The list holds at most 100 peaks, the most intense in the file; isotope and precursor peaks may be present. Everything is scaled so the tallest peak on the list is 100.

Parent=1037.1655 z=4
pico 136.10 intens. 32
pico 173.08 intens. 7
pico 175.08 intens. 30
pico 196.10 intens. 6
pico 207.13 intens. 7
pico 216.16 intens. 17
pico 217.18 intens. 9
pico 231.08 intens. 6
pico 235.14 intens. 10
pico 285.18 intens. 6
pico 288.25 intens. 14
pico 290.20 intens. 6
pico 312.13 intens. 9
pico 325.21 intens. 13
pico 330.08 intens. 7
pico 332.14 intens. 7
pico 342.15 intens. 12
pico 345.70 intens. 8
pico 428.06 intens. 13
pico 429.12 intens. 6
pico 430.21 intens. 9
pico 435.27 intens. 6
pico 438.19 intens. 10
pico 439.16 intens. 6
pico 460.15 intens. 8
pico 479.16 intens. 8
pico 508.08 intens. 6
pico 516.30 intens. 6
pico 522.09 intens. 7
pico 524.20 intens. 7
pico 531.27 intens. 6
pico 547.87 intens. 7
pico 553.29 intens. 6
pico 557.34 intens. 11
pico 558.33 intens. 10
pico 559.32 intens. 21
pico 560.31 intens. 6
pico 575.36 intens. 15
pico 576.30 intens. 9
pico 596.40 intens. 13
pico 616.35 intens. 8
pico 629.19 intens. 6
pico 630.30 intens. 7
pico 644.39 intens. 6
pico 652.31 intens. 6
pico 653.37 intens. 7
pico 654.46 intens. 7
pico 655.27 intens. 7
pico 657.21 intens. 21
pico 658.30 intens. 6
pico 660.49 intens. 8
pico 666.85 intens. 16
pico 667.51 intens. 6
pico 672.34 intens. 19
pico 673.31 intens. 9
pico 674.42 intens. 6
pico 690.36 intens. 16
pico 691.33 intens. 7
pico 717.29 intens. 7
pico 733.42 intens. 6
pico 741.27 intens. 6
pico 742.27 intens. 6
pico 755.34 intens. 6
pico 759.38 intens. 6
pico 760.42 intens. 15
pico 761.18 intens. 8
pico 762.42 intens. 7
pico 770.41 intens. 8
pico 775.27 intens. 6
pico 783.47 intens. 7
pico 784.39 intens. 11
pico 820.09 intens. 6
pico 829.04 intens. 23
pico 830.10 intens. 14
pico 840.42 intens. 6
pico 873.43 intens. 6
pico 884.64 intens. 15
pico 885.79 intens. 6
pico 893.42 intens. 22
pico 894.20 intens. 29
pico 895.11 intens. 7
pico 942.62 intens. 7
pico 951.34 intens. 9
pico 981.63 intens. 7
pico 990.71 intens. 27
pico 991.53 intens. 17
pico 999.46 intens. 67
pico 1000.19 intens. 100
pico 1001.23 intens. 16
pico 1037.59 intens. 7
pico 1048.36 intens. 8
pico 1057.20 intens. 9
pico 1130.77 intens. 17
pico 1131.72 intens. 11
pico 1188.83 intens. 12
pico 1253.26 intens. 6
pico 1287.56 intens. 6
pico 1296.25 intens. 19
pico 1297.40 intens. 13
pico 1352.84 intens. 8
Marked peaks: 175.08 y1 +R; 290.20 y2 +D; 575.36 y4 +ER; 288.25 y4²⁺; 690.36 y5 +D; 345.70 y5²⁺; 596.40 y10²⁺; 660.49 y11²⁺ +Q; 760.42 y13²⁺ +SL; 829.04 y14²⁺ +H; 893.42 y15²⁺ +E; 999.46 y17²⁺ +PD; 1057.20 y18²⁺ +D; 1130.77 y19²⁺ +F; 1296.25 y22²⁺ +SED; 1352.84 y23²⁺ +L; 235.14 b2 +YA; 755.34 b6; 557.34 y4-H2O; 672.34 y5-H2O; 657.21 b6-H3PO4; 770.41 b7-H3PO4; 207.13 a2; 136.10 imm(Y); 658.30 b6-H3PO4 iso1; 673.31 y5-H2O iso1; 691.33 y5 iso1
Ranking: {"YAS[Phospho]S[Phospho]GELSQGSSQLSEDFDPDEHSLQGSELDDERDR": 0.30, "YAS[Phospho]SGELSQGS[Phospho]SQLSEDFDPDEHSLQGSELDDERDR": 0.10, "YAS[Phospho]SGELSQGSS[Phospho]QLSEDFDPDEHSLQGSELDDERDR": 0.10, "YASS[Phospho]GELSQGS[Phospho]SQLSEDFDPDEHSLQGSELDDERDR": 0.10}
Positional isomers that this scan does not fully resolve.
Observed mass: 4144.633 Da

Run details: This sample is of Mus musculus origin. Recorded on Orbitrap Fusion Lumos. The fragment scans are low resolution (about ±0.5 m/z).